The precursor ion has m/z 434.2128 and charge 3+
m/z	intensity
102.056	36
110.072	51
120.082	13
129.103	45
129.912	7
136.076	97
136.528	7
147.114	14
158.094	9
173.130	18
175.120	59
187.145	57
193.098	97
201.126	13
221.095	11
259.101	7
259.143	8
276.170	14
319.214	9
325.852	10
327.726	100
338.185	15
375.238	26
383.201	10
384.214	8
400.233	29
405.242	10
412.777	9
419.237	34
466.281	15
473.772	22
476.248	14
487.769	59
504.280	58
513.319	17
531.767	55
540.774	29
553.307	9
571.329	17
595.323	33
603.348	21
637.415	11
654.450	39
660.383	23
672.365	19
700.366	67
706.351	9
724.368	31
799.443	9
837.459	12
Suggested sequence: GYENLEEKYR
Match confidence: 99%
Modifications: none
Chemical formula: C57H85N15O20
Calculated mass: 1299.6095 Da
Bonds covered: 8 of 9
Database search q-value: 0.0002
Protein match: UDP-N-acetylglucosamine 1-carboxyvinyltransferase (murA, A0A8S0Y4E0)
Order taken from the database: G1-Y2
Fragment assignments:
102.056	36	immonium E
110.072	51	unassigned
120.082	13	unassigned
129.103	45	unassigned
129.912	7	unassigned
136.076	97	immonium Y
136.528	7	unassigned
147.114	14	unassigned
158.094	9	y1-NH3
173.130	18	unassigned
175.120	59	y1
187.145	57	unassigned
193.098	97	a2
201.126	13	unassigned
221.095	11	b2
259.101	7	unassigned
259.143	8	unassigned
276.170	14	unassigned
319.214	9	unassigned
325.852	10	unassigned
327.726	100	unassigned
338.185	15	y2
375.238	26	unassigned
383.201	10	unassigned
384.214	8	unassigned
400.233	29	unassigned
405.242	10	unassigned
412.777	9	unassigned
419.237	34	unassigned
466.281	15	y3
473.772	22	unassigned
476.248	14	y7^2
487.769	59	unassigned
504.280	58	unassigned
513.319	17	unassigned
531.767	55	y8-H2O^2
540.774	29	y8^2
553.307	9	unassigned
571.329	17	unassigned
595.323	33	y4
603.348	21	unassigned
637.415	11	unassigned
654.450	39	unassigned
660.383	23	unassigned
672.365	19	unassigned
700.366	67	unassigned
706.351	9	y5-H2O
724.368	31	y5
799.443	9	unassigned
837.459	12	y6
Further peaks fit a co-eluting peptide: VRDLSEVEVTR (3+, m/z 434.91): y2 = 276.170 | y3 = 375.238 | y4 = 504.280 | y5 = 603.348 | b6 = 700.366 | b7 = 799.443

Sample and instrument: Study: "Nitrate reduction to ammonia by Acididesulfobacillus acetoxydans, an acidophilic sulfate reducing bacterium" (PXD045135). Sample species: Acididesulfobacillus acetoxydans. Sample conditions: strain: DSM 29876; material: cells; medium: anoxic basal medium with glycerol and yeast extract; time: mid-exponential phase; treatment: sulfate as electron acceptor (20 mM sulfate). Protease used: trypsin. How were the spectra acquired? On Orbitrap Exploris 480, using HCD.